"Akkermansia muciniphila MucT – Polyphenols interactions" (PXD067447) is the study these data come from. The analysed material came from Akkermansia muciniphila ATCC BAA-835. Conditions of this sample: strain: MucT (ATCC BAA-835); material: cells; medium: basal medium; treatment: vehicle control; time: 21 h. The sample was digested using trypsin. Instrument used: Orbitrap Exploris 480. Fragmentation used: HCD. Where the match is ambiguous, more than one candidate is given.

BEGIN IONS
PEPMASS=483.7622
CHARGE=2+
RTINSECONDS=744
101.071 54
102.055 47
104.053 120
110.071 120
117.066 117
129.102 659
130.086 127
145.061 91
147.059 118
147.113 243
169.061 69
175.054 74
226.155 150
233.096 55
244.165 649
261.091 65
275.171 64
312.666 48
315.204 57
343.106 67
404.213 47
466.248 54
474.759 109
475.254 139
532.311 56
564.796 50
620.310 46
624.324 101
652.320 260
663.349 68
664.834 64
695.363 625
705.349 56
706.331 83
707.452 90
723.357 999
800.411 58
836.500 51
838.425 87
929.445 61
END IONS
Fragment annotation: 101.071 a1, 129.102 y1-H2O, 130.086 y1-NH3, 147.113 y1, 226.155 y2-H2O, 244.165 y2, 315.204 y3, 474.759 parent-H2O 2+, 624.324 a5, 652.320 b5, 695.363 a6, 705.349 b6-H2O, 706.331 b6-NH3, 723.357 b6
Sequences that fit: {"QRYGFAPK": 0.90}
PTMs: none
Elemental formula: C45H67N13O11
Theoretical neutral mass: 965.5083 Da
Matched intensity: 68%
Bonds covered: 3 of 7
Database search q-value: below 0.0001
Species: Akkermansia muciniphila
Precursor neutral mass: 965.510 Da